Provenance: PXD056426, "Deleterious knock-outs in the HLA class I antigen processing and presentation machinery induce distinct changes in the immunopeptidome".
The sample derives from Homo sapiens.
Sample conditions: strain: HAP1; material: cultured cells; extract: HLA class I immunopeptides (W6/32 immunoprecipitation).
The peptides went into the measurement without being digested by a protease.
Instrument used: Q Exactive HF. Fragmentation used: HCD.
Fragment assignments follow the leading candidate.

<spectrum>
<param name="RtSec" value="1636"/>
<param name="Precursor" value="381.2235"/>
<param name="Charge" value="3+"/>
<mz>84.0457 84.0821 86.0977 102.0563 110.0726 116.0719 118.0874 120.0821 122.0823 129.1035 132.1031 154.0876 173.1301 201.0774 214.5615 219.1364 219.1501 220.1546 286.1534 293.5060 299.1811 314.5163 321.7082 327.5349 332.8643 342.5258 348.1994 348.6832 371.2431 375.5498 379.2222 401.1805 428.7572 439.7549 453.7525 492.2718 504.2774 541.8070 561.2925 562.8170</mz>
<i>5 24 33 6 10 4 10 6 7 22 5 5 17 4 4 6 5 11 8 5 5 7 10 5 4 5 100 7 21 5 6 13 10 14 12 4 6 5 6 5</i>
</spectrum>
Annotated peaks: [(84.0457, "imm(E-18)"), (86.0977, "imm(L/I)"), (102.0563, "imm(E)"), (118.0874, "y1"), (219.1364, "y2"), (286.1534, "b2"), (348.6832, "b5-17^2"), (371.2431, "y6^2"), (375.5498, "prec-17^3"), (401.1805, "b3"), (428.7572, "y7^2"), (453.7525, "b7-17^2"), (504.2774, "b8-17^2")]
Candidates, best first:
- REDRRPITV (0.99)
Mods: none | Formula: C47H84N18O15 | Calculated mass: 1140.6364 Da | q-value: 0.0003 | Protein: DENN domain-containing protein 1A (DENND1A, Q8TEH3) | Precursor neutral mass: 1140.649 Da